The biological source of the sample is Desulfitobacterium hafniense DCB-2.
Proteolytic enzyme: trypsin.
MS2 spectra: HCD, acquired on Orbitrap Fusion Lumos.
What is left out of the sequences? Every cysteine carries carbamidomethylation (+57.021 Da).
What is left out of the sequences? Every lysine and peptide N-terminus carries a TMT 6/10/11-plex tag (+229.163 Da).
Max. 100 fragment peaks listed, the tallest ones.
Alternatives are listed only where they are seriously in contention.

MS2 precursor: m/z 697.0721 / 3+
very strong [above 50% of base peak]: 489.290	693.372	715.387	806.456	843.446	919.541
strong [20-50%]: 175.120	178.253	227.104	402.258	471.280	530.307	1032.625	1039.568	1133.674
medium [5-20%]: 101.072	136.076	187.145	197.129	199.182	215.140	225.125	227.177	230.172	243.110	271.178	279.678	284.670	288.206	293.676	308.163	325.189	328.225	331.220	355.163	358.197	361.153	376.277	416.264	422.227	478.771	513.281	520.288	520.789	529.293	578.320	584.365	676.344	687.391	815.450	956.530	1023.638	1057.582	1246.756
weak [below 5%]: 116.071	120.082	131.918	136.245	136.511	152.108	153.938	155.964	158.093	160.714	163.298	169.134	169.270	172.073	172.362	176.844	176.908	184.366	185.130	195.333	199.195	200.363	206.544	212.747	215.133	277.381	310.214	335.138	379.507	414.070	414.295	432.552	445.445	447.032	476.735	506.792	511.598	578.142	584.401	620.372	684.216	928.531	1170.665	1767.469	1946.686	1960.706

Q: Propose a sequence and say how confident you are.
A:
* TASPEQLTLLLYNGALR - 99%

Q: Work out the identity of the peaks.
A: 175.120 is y(1) | 288.206 is y(2) | 416.264 is y(4) | 530.307 is y(5) | 693.372 is y(6) | 806.456 is y(7) | 919.541 is y(8) | 1032.625 is y(9) | 1133.674 is y(10) | 1246.756 is y(11) | 331.220 is b(1) | 402.258 is b(2) | 489.290 is b(3) | 715.387 is b(5) | 843.446 is b(6) | 956.530 is b(7) | 1057.582 is b(8) | 1170.665 is b(9) | 158.093 is y(1)-NH3 | 271.178 is y(2)-NH3 | 513.281 is y(5)-NH3 | 676.344 is y(6)-NH3 | 471.280 is b(3)-H2O | 1039.568 is b(8)-H2O | 687.391 is a(5) | 815.450 is a(6) | 928.531 is a(7) | 172.073 is internal NG | 185.130 is internal AL | 187.145 is internal LT-CO | 197.129 is internal LT-H2O | 199.182 is internal LL-CO | 215.140 is internal LT | 227.104 is internal PE | 227.177 is internal LL | 243.110 is internal NGA | 310.214 is internal LTL-H2O | 328.225 is internal LTL | 335.138 is internal YNG | 355.163 is internal PEQ | 101.072 is Imm-Q | 136.076 is Imm-Y | 230.172 is whole tag